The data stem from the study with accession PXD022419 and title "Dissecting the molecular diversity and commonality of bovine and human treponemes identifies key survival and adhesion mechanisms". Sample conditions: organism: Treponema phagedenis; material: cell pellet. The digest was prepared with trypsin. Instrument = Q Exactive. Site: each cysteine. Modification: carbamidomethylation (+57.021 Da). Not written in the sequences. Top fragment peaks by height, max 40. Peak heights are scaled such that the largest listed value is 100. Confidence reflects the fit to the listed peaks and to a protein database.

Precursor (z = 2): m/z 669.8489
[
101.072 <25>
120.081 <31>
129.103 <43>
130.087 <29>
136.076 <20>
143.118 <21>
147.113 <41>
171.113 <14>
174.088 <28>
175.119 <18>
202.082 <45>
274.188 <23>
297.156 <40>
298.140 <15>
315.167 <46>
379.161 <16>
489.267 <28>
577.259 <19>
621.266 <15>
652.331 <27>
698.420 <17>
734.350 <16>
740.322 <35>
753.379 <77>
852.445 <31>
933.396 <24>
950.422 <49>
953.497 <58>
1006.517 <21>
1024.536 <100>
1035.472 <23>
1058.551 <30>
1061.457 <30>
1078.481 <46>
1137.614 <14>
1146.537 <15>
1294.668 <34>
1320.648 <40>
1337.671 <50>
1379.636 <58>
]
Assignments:
m/z 147.113: y1
m/z 489.267: y4
m/z 652.331: y5
m/z 753.379: y6
m/z 852.445: y7
m/z 953.497: y8
m/z 1024.536: y9
m/z 1137.614: y10
m/z 202.082: b2
m/z 315.167: b3
m/z 129.103: y1-H2O
m/z 130.087: y1-NH3
m/z 1006.517: y9-H2O
m/z 297.156: b3-H2O
m/z 298.140: b3-NH3
m/z 174.088: a2
m/z 379.161: internal-TYN
m/z 136.076: Y immonium
Interpretation: NSIATVTYNIDK
Confidence: high
Formula: C58H95N15O21
Mass error: +0.4 ppm
Cleavages seen: 8 of 11
Neutral mass: 1337.683 Da